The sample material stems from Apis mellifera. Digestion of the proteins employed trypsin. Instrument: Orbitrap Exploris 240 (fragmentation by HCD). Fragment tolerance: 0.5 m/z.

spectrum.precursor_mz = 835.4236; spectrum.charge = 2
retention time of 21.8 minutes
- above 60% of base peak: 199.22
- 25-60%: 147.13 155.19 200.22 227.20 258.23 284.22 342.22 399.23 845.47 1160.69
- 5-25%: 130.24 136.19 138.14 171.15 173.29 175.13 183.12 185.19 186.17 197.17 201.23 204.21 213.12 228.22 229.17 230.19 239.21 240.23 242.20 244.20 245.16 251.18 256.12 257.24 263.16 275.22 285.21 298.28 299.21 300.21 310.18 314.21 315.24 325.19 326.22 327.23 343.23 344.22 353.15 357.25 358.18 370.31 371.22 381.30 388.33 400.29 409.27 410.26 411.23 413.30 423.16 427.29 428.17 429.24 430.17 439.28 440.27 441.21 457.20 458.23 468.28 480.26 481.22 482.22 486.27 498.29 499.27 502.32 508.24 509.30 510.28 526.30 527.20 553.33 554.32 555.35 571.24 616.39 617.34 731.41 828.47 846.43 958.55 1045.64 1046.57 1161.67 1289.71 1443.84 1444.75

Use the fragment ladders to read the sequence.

Precursor m/z = 835.4236, charge = 2+, neutral mass = 1668.833 Da.

y series, C-terminal residue first, counted from water plus a proton (19.018):
y1 147.13: +128.11 = K/Q
y2 275.22: +128.09 = K/Q
y3 388.33: +113.11 = L/I
y4 502.32: +113.99 = N
y5 616.39: +114.07 = N
y6 731.41: +115.02 = D
y7 845.47: +114.06 = N
y8 958.55: +113.08 = L/I
y9 1045.64: +87.09 = S
y10 1160.69: +115.05 = D
y11 1289.71: +129.02 = E
y13 1443.84: +154.13 = a mass that would fit G + P
Spacing between the final y ion and MH+: 226.00 = a mass that would fit E + P, or L/I + L/I

b series, read from the N-terminus, beginning at a proton (1.007):
b2 227.20: +226.19 = a mass that would fit E + P, or L/I + L/I
b3 284.22: +57.02 = G
b4 381.30: +97.08 = P

Partial sequence: <gap 226.19>GPEDSLNDNNL(K/Q)(K/Q). I and L are not distinguished.

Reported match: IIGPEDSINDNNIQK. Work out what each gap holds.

II accounts for the 226.19 gap (calc. 226.168).
Its calculated mass is 1668.832 Da, and the precursor gives 1668.833.

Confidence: 99%
Peak annotations: 147.13 is y1, 275.22 is y2, 388.33 is y3, 502.32 is y4, 616.39 is y5, 731.41 is y6, 845.47 is y7, 958.55 is y8, 1045.64 is y9, 1160.69 is y10, 1289.71 is y11, 1443.84 is y13, 227.20 is b2, 284.22 is b3, 381.30 is b4, 257.24 is y2-H2O, 258.23 is y2-NH3, 370.31 is y3-H2O, 828.47 is y7-NH3, 199.22 is a2, 617.34 is y5 isotope, 846.43 is y7 isotope, 1046.57 is y9 isotope, 1161.67 is y10 isotope, 1444.75 is y13 isotope